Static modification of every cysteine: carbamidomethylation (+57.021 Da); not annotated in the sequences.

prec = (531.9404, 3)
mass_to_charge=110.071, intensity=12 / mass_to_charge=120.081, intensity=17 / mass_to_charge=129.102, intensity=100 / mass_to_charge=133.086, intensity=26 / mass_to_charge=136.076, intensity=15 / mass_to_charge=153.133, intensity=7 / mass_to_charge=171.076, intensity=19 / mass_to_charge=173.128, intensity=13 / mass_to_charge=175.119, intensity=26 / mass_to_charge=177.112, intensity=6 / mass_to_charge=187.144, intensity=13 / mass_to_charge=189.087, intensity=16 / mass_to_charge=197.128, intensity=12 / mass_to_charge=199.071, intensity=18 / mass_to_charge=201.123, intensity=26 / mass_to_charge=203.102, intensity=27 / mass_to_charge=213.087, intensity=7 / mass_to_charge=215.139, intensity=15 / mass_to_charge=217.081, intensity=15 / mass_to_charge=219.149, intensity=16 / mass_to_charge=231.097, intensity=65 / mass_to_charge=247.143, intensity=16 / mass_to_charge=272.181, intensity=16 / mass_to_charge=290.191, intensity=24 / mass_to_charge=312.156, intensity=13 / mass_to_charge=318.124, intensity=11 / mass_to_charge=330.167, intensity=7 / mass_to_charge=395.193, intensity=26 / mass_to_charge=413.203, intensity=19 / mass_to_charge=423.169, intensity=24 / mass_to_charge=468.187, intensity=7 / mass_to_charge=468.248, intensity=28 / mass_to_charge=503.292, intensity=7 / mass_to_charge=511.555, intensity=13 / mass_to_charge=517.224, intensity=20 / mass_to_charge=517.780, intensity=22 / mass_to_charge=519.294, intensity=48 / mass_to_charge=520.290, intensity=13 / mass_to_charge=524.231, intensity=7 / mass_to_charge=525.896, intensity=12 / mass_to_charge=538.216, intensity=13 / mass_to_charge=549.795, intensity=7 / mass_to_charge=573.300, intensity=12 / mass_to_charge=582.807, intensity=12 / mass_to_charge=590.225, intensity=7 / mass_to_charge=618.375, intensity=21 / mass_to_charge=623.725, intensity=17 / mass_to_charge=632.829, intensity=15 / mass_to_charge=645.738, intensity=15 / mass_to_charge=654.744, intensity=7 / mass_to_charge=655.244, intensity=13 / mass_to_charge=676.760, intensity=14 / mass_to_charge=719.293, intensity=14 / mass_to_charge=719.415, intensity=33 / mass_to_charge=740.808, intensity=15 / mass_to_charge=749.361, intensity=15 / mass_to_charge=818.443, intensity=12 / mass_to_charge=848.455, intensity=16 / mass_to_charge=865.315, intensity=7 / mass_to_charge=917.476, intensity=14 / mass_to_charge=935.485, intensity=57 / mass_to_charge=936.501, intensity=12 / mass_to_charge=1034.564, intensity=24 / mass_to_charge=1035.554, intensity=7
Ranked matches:
1. ESLTEVSETVTQHK[+6.0201]: 0.99
Modified residues: a heavy SILAC label on K14 | Chemical formula: C60[13C]6H110N18O27 | Mass error: +0.3 ppm | Bonds covered: 10 of 13 | From protein: Reticulon-4 (Rtn4, Q99P72) | Taxon: Mus musculus | Precursor neutral mass: 1592.799 Da | Order not shown by the fragments: E1-S2, T4-E5, T11-Q12
Fragment ions: 935.485 is y8, 519.294 is y4, 719.415 is y6, 468.248 is y8++, 1034.564 is y9, 290.191 is y2, 517.780 is y9++, 618.375 is y5, 413.203 is b4-H2O, 199.071 is b2-H2O, 848.455 is y7, 272.181 is y2-H2O, 189.087 is a2, 632.829 is y11++, 217.081 is b2, 917.476 is y8-H2O, 312.156 is b3-H2O, 110.071 is imm. H, 573.300 is y10-H2O++, 330.167 is b3, 153.133 is y1

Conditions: Species: Mus musculus. Experimental condition: medium: heavy lysine (13C6-lysine) diet. The protein sample was treated with trypsin for digestion. MS/MS on Q Exactive, fragmentation by HCD.